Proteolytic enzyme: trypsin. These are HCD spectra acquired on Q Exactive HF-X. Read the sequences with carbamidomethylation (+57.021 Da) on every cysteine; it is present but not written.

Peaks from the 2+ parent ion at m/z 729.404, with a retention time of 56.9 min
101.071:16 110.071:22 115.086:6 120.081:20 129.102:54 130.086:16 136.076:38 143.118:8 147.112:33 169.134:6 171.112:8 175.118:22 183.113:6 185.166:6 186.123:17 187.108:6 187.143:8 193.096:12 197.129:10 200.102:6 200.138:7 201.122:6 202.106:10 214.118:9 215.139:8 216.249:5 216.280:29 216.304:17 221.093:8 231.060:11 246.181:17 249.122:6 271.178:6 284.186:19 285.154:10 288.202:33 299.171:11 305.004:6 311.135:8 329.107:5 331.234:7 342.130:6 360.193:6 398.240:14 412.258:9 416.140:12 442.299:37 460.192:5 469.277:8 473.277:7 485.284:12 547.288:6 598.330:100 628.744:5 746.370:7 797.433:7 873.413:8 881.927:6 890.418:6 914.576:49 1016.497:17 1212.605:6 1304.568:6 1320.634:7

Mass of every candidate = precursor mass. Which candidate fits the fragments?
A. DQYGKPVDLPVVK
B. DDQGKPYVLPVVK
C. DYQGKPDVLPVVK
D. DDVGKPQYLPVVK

B = DDQGKPYVLPVVK.

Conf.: 99%
Matched peaks:
mz,ion
101.07,immonium Q
129.10,y1-H2O
130.09,y1-NH3
136.08,immonium Y
147.11,y1
231.06,b2
246.18,y2
360.19,internal PYV
416.14,b4
442.30,y4
914.58,y8
1016.50,b9
1212.61,b11